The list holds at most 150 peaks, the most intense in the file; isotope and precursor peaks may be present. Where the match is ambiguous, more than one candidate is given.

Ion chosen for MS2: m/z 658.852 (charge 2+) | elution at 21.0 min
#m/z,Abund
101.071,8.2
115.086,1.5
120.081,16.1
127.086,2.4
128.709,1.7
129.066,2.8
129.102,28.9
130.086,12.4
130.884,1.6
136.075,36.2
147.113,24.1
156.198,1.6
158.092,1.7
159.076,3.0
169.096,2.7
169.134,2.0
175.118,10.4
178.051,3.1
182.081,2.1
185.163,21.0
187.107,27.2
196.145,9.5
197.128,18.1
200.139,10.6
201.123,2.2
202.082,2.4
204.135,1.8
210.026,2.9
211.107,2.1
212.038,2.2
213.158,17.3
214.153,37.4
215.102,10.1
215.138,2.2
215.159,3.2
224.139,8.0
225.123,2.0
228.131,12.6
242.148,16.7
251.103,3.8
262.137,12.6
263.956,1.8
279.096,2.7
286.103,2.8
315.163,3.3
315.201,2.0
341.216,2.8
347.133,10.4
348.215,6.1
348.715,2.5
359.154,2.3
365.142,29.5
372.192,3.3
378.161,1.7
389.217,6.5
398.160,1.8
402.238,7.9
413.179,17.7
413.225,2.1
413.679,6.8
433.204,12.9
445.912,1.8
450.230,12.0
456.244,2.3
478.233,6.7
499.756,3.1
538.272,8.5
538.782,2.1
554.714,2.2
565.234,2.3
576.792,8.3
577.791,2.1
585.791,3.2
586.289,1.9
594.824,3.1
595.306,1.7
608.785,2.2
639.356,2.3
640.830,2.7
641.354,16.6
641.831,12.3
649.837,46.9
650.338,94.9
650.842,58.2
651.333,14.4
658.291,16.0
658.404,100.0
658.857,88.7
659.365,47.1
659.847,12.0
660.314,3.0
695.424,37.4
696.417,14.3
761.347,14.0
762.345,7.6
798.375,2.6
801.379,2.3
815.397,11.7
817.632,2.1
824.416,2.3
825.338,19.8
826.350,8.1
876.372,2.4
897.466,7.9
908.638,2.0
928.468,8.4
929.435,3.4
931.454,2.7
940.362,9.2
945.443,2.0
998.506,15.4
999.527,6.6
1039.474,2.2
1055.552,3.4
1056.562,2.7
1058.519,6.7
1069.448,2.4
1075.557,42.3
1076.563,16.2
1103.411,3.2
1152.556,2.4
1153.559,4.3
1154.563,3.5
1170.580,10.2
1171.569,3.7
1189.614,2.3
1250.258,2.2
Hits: {"QLFIRPEGNDK": "99%"}
Calculated monoisotopic mass: 1315.6884 Da
Backbone bonds with an ion: 7 of 10
From protein: Phosphoenolpyruvate carboxykinase (ATP) (pckA, P54418)
Residues: 136-146
Protein's organism: Bacillus subtilis
Explained peaks: 101.07 -> a(1), 120.08 -> Imm-F, 129.10 -> y(1)-H2O, 130.09 -> y(1)-NH3, 147.11 -> y(1), 214.15 -> a(2), 215.16 -> a(2) M+1, 224.14 -> b(2)-H2O, 225.12 -> b(2)-NH3, 242.15 -> b(2), 262.14 -> y(2), 359.15 -> y(3)-NH3, 372.19 -> b(3)-NH3, 389.22 -> b(3), 433.20 -> y(4), 538.27 -> y(9)++, 576.79 -> b(10)-H2O++, 585.79 -> b(10)++, 586.29 -> b(10)++ M+1, 594.82 -> y(10)++, 649.84 -> precursor-H2O++, 650.34 -> precursor-NH3++, 650.84 -> precursor-NH3++ M+1, 798.38 -> y(7)-NH3, 815.40 -> y(7), 928.47 -> y(8), 1055.55 -> b(9), 1056.56 -> b(9) M+1, 1058.52 -> y(9)-NH3, 1075.56 -> y(9), 1076.56 -> y(9) M+1, 1152.56 -> b(10)-H2O, 1153.56 -> b(10)-NH3, 1154.56 -> b(10)-NH3 M+1, 1170.58 -> b(10)

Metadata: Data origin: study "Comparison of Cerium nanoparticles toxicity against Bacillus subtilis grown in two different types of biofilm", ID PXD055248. organism=Bacillus subtilis. The study compares the proteome of Bacillus subtilis grown in two biofilm modes, pellicle biofilm and swarming, and the bacterial response to cerium oxide and SiO2 nanoparticles at high and low concentrations in each mode. Shotgun proteomics was used to find differences linked to growth mode, such as sporulation, and to nanoparticle exposure, such as iron homeostasis. Peptides were generated by digestion with trypsin. The mass spectrometer was Q Exactive.